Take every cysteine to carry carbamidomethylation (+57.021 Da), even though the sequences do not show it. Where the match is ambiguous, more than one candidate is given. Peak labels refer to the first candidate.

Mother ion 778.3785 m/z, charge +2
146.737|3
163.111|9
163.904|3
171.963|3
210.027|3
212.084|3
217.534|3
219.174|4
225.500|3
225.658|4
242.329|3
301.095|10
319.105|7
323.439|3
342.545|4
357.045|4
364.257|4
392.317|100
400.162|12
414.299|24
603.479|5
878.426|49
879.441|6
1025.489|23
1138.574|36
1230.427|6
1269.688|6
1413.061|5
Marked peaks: 878.426 y6, 1025.489 y7 +F, 1138.574 y8 +I, 319.105 b3 +CAS, 301.095 b3-H2O, 400.162 b4-H2O
Top candidate: CASVIFPAWYWR, 90%
Mods: only the fixed ones
Chemical formula: C76H102N18O16S
Intensity explained: 40%
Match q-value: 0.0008
From protein: Mas-related G-protein coupled receptor member F (MRGPRF, Q96AM1)
Position in protein: 142-153
Taxon: Homo sapiens
Measured neutral mass: 1554.742 Da
Order taken from the database: C1-S3, P7-R12

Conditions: The sample is from Homo sapiens. Cleaved with trypsin. MS/MS acquired on Q Exactive.